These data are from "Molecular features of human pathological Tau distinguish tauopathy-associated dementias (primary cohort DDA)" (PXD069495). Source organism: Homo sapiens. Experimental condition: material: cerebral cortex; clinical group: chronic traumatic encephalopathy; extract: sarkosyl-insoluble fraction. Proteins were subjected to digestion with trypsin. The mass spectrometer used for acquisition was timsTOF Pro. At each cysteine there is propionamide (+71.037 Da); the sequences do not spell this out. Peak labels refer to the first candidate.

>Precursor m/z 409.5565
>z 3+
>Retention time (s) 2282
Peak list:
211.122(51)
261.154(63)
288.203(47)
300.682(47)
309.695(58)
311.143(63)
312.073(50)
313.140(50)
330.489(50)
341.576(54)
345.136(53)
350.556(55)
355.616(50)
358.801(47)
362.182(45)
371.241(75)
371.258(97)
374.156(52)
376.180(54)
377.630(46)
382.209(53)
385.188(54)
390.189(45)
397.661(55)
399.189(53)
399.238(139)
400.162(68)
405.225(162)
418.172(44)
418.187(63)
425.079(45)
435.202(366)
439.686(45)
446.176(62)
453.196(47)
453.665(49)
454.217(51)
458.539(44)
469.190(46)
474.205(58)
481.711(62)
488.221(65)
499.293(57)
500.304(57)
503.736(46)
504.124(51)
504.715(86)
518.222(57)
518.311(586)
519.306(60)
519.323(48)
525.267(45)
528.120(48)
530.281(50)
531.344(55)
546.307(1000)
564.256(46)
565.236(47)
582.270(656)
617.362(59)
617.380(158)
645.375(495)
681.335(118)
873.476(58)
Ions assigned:
| m/z | ion |
|---|---|
| 261.154 | y2 |
| 435.202 | y3 |
| 582.270 | y4 |
| 681.335 | y5 |
| 399.238 | b3 |
| 546.307 | b4 |
| 645.375 | b5 |
| 418.172 | y3-NH3 |
| 564.256 | y4-H2O |
| 565.236 | y4-NH3 |
| 382.209 | b3-NH3 |
| 371.241 | a3 |
| 518.311 | a4 |
| 617.380 | a5 |
Candidate peptides: {"LREFVFCNK": "high, 90%"}
Mods: only the fixed ones | Theoretical neutral mass: 1225.6278 Da | Mass error: +16.2 ppm | Matched intensity: 58% | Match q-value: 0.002 | Organism: Homo sapiens